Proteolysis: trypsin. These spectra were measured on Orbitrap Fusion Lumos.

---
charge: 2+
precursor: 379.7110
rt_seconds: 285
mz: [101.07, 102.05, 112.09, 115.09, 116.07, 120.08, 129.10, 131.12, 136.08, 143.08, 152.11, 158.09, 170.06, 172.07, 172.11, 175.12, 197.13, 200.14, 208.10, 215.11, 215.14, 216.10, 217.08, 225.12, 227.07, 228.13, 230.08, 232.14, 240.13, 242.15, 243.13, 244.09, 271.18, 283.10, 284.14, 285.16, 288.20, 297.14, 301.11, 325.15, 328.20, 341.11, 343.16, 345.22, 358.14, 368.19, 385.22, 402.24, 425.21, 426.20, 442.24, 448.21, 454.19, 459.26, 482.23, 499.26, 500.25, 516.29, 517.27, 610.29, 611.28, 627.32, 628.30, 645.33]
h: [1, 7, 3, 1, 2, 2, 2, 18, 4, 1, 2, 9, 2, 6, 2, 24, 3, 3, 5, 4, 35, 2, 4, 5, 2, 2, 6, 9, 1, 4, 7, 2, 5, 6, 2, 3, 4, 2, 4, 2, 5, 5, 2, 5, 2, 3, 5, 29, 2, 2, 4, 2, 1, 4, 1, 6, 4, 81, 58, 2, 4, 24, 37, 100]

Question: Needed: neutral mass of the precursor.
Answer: 757.407 Da, the result of (m/z minus 1.00728) times 2.

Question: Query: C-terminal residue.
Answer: R, arginine.

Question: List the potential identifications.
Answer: LEGNLGR
ID confidence: confident

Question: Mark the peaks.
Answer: {"y6": 645.33, "y5": 516.29, "y6-NH3": 628.30, "a2": 215.14, "y1": 175.12, "y6-H2O": 627.32, "y2": 232.14, "y1-NH3": 158.09, "b2": 243.13, "imm. E": 102.05, "int(GN)": 172.07, "y5-NH3": 499.26, "int(EGN-H2O)": 283.10, "y3": 345.22, "y3-NH3": 328.20, "b2-H2O": 225.12, "y2-NH3": 215.11, "y4": 459.26, "int(EGN)": 301.11, "y4-NH3": 442.24, "imm. R-NH3": 112.09, "int(NL-CO)": 200.14, "int(GNL)": 285.16, "int(NL)": 228.13}

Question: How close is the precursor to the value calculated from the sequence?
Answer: The expected m/z is 379.7114, making the error -1.1 ppm.

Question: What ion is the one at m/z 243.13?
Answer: m/z 243.13 is due to b2, that is, the first 2 residues (LE), charge 1+.

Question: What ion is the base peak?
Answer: Ion y6 is the peak at m/z 645.33: the last 6 residues (EGNLGR), charge 1+.